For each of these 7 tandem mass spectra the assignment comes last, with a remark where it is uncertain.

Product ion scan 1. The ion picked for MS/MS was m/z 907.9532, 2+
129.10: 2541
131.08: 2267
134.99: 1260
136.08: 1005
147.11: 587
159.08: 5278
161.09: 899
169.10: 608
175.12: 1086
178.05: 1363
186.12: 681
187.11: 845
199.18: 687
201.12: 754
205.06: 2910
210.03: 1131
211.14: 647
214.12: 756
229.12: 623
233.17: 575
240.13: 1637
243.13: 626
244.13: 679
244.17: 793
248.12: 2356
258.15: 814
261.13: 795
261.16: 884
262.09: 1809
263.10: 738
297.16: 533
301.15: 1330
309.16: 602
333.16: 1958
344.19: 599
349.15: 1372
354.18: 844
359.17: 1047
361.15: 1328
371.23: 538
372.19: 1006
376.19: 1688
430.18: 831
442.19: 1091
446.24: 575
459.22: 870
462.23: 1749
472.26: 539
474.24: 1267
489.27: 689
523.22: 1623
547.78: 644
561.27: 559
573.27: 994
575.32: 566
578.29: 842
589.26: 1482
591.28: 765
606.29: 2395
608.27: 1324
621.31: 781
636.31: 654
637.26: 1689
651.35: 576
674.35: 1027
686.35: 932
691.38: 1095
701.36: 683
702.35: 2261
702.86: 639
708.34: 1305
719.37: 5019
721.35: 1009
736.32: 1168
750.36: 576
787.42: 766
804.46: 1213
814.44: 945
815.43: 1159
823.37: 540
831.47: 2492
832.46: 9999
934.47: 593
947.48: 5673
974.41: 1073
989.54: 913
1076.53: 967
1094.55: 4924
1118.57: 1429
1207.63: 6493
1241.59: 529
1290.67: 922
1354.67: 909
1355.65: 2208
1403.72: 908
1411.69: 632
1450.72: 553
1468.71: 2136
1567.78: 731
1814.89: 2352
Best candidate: KESNFLIDFLM(+15.99)GGVSAA
Conf.: 99%
Calculated mass: 1813.8920 Da | From protein: ADP,ATP carrier protein 2 (PET9, P18239) | Observed mass: 1813.892 Da | Termini: one end was not made by the enzyme | Order not shown by the fragments: K1-E2, S3-N4
Fragment annotation:
131.08  int(SA-28)
159.08  int(SA)
161.09  y2
169.10  int(VS-18)
187.11  int(VS)
201.12  int(ID-28)
205.06  int(M(+15.99)G)
214.12  int(GGV)
229.12  int(ID)
233.17  int(FL-28)
240.13  b2-18
244.13  int(GVS)
248.12  y3
258.15  b2
261.13  int(LM(+15.99))
261.16  int(FL)
262.09  int(M(+15.99)GG)
263.10  int(DF)
301.15  int(GGVS)
349.15  int(SNF)
361.15  int(M(+15.99)GGV)
376.19  int(IDF)
442.19  b4-17
459.22  b4
462.23  int(SNFL)
474.24  b8^2+
489.27  int(FLID)
523.22  int(DFLM(+15.99))
547.78  b9^2+
578.29  a5
589.26  b5-17
606.29  b5
608.27  y7
691.38  a6
701.36  b6-18
702.35  b6-17
719.37  b6
721.35  y8
804.46  a7
814.44  b7-18
815.43  b7-17
832.46  b7
947.48  b8
1076.53  b9-18
1094.55  b9
1207.63  b10
1290.67  b11-64
1354.67  b11
1411.69  b12
1450.72  b13-18
1468.71  b13
1567.78  b14
1814.89  precursor

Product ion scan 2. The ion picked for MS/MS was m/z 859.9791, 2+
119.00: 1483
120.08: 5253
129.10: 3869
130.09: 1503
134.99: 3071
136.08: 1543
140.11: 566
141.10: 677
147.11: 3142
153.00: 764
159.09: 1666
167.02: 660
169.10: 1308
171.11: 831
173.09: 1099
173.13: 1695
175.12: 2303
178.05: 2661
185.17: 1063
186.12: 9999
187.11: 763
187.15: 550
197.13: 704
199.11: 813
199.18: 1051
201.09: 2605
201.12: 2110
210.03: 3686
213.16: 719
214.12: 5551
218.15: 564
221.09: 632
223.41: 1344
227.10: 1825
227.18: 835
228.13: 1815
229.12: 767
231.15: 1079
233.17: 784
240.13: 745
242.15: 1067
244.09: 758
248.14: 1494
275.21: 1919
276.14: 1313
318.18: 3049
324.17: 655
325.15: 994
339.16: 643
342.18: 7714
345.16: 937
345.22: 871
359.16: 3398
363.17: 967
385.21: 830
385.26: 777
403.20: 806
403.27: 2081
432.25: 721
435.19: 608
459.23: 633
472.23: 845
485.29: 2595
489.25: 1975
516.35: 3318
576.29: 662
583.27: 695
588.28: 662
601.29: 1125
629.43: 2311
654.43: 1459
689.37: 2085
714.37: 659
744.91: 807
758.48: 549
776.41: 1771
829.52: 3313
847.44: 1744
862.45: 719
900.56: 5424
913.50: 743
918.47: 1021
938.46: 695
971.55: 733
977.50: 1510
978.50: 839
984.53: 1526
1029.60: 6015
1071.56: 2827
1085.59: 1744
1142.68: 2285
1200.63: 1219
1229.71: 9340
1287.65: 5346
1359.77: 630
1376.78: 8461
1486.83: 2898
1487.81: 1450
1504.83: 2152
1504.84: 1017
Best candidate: NVQFSLEAAEILQKK selected as M+1
Conf.: 99%
Calculated mass: 1716.9410 Da | From protein: Pyruvate dehydrogenase E1 component subunit beta, mitochondrial (PDB1, P32473) | Observed mass: 1717.944 Da (M+1 peak) | Order not shown by the fragments: N1-V2
Fragment annotation:
120.08  imm. F
129.10  y1-18
130.09  y1-17
147.11  y1
173.09  int(EA-28)
173.13  int(SL-28)
186.12  a2
199.18  int(IL-28)
201.09  int(EA)
201.12  int(SL)
214.12  b2
227.18  int(IL)
228.13  int(VQ)
242.15  int(LQ)
248.14  int(QF-28)
275.21  y2
276.14  int(QF)
324.17  b3-18
325.15  b3-17
342.18  b3
345.16  int(QFS-18)
363.17  int(QFS)
385.21  int(LEAA)
385.26  y3-18
403.27  y3
489.25  b4
516.35  y4
629.43  y5
689.37  b6
758.48  y6
829.52  y7
900.56  y8
1029.60  y9
1142.68  y10
1229.71  y11
1359.77  y12-17
1376.78  y12
1486.83  y13-18
1487.81  y13-17
1504.84  y13

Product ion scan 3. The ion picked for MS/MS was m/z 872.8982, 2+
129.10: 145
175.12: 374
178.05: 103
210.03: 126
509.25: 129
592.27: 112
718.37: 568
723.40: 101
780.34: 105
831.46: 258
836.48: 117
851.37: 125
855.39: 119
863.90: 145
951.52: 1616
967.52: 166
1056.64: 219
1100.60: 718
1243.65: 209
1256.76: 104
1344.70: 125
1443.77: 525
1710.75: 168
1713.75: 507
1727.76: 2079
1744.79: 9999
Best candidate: R(+14.02)GGYGNGGFFGGNNGGSR
Conf.: 30%
Observed mass: 1743.782 Da
Fragment annotation:
175.12  y1
863.90  precursor-18^2+
1744.79  precursor

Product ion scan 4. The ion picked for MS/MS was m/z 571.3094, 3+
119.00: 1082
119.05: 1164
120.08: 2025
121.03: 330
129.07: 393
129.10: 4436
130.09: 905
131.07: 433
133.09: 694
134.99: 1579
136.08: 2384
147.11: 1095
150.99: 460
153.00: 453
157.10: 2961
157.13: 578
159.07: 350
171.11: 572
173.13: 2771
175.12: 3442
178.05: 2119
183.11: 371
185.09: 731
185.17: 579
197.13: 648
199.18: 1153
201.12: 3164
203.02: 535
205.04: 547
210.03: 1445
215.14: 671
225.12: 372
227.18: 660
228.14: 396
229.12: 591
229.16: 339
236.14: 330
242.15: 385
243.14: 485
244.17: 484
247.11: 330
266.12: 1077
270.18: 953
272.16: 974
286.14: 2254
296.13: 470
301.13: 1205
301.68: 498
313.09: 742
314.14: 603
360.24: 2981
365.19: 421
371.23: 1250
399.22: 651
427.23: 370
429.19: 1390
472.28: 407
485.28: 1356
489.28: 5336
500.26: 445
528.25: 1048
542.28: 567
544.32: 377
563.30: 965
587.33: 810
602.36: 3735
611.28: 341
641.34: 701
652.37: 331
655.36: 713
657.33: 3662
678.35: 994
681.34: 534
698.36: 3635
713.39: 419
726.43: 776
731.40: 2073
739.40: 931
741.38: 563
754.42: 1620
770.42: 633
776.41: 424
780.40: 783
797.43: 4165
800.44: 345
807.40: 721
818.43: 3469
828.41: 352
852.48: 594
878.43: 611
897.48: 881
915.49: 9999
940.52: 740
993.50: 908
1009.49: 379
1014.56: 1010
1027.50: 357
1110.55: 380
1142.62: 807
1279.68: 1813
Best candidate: (+43.01)-LLYHQVPSEIEGKR
Conf.: 85%
Calculated mass: 1710.9053 Da | Observed mass: 1710.906 Da | Order not shown by the fragments: G12-K13
Fragment annotation:
129.10  a1
136.08  imm. Y
157.10  b1
175.12  y1
185.09  int(PS)
197.13  int(VP)
228.14  int(QV)
236.14  y4-18^2+
266.12  int(HQ)
270.18  b2
296.13  int(PSE-18)
301.13  int(YH)
301.68  y5^2+
314.14  int(PSE)
360.24  y3
365.19  int(HQV)
399.22  b6^2+
427.23  y11^3+
429.19  int(YHQ)
489.28  y4
528.25  int(YHQV)
542.28  int(LYHQ)
563.30  y10-17^2+
602.36  y5
698.36  b5
713.39  y6-18
731.40  y6
780.40  b6-17
797.43  b6
818.43  y7
897.48  y8-18
915.49  y8
1014.56  y9
1110.55  b9
1142.62  y10
1279.68  y11

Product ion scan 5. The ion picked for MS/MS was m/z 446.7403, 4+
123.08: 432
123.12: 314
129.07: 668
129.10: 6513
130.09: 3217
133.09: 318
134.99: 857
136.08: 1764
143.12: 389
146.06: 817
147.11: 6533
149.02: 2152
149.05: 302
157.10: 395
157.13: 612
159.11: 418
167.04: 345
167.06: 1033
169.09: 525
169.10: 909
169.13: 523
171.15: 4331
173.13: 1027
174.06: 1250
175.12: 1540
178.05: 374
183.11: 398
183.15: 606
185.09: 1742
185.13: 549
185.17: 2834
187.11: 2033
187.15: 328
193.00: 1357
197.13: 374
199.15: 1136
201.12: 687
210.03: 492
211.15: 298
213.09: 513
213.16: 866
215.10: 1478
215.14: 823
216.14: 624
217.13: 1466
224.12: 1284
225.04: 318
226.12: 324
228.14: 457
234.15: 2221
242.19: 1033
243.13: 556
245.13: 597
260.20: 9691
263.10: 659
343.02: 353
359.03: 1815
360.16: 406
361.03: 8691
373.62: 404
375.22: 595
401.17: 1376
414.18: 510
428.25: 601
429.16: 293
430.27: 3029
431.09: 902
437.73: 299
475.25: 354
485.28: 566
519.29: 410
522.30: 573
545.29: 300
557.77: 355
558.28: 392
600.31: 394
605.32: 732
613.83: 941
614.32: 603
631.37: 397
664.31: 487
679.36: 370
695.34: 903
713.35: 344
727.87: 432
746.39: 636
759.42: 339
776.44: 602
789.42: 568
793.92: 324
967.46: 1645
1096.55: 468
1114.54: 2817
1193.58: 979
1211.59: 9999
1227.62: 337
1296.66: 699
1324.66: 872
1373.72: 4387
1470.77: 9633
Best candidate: VVDPFTRKEW(+3.99)FDIK
Conf.: 90%
Calculated mass: 1782.9305 Da | Observed mass: 1782.932 Da | Order not shown by the fragments: T6-W10
Fragment annotation:
129.10  y1-18
130.09  y1-17
147.11  y1
171.15  a2
199.15  b2
242.19  y2-18
260.20  y2
360.16  int(DPF)
375.22  y3
522.30  y4
605.32  y9-17^2+
613.83  y9^2+
695.34  y5-17
759.42  int(PFTRKE)
1373.72  y10
1470.77  y11

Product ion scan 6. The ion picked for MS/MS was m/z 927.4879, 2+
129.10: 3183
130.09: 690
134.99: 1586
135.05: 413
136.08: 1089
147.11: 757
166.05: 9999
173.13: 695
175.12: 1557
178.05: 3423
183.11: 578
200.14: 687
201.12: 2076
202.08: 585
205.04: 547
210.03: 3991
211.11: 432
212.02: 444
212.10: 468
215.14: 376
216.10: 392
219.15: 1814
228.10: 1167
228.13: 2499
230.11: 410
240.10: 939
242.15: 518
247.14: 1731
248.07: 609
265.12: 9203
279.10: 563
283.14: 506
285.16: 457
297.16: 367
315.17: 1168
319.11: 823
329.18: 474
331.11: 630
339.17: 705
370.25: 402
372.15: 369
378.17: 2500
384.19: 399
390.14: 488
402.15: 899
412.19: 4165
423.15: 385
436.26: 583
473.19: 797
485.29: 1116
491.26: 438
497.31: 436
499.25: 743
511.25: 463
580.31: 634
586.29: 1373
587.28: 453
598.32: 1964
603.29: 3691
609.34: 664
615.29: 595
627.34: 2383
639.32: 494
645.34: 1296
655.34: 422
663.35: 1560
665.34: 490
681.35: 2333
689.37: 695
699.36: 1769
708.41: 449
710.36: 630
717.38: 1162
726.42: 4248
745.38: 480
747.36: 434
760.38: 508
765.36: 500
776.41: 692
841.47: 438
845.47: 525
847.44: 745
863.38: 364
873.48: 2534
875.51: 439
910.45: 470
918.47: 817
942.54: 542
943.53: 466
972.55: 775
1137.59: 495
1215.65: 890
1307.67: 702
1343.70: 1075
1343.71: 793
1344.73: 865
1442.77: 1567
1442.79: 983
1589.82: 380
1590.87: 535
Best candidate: INSSTTIKPTATQVFVM(+15.99)
Conf.: 99%
Calculated mass: 1852.9605 Da | From protein: Histidine--tRNA ligase, mitochondrial (HTS1, P07263) | Observed mass: 1852.961 Da | Termini: one end was not made by the enzyme | Order not shown by the fragments: I1-N2, S4-I7, T10-T12
Fragment annotation:
166.05  y1
200.14  a2
201.12  y2-64
211.11  b2-17
228.13  b2
265.12  y2
297.16  b3-18
315.17  b3
329.18  int(TQV)
384.19  b4-18
412.19  y3
499.25  int(PTATQ)
511.25  y4
586.29  b6-18
598.32  int(PTATQV)
639.32  y5
663.35  b13-18^2+
699.36  b7-18
717.38  b7
845.47  b8
918.47  precursor-18^2+
942.54  b9
1137.59  y10
1215.65  b12
1343.71  b13
1442.79  b14

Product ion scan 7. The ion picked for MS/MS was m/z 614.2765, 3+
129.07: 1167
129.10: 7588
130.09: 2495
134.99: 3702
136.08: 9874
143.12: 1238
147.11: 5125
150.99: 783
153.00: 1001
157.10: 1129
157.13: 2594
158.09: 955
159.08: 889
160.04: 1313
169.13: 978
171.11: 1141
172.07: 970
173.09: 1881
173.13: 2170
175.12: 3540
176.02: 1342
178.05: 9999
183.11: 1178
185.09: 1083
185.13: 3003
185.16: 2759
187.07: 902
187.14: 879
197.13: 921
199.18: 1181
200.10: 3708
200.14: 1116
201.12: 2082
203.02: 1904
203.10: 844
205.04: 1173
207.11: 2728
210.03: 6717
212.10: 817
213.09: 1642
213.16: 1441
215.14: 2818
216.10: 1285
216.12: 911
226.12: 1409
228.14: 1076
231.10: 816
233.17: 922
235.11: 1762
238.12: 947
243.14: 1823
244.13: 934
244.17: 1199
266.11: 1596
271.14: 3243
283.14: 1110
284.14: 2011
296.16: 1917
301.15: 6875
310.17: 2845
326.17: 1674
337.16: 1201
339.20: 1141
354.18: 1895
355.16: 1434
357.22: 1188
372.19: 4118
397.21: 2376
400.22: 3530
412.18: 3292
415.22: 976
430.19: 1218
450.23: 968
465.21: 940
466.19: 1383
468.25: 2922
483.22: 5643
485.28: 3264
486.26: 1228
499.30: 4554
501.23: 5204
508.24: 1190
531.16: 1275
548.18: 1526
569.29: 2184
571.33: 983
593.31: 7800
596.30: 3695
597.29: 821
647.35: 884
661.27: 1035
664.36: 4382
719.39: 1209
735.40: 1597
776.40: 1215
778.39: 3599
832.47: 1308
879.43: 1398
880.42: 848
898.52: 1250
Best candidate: NGDNM(+15.99)IEATTNAPWYK
Conf.: 99%
Calculated mass: 1839.8098 Da | From protein: Elongation factor 1-alpha (TEF1, P02994) | Observed mass: 1839.808 Da | Termini: one end was not made by the enzyme | Order not shown by the fragments: N1-G2, D3-M5, E7-T9, N11-A12, P13-W14
Fragment annotation:
129.10  y1-18
130.09  y1-17
136.08  imm. Y
147.11  y1
172.07  b2
310.17  y2
531.16  b5-17
548.18  b5
593.31  y4
661.27  b6
778.39  y6
879.43  y7

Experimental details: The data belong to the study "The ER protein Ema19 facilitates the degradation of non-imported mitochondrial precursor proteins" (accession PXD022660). Species listed for the study: Chlamydomonas reinhardtii and Saccharomyces cerevisiae. The sample was digested using trypsin. Tandem mass spectra were obtained on Q Exactive HF. The peak lists were processed by MaxQuant, which moves fragments of known charge to their 1+ m/z.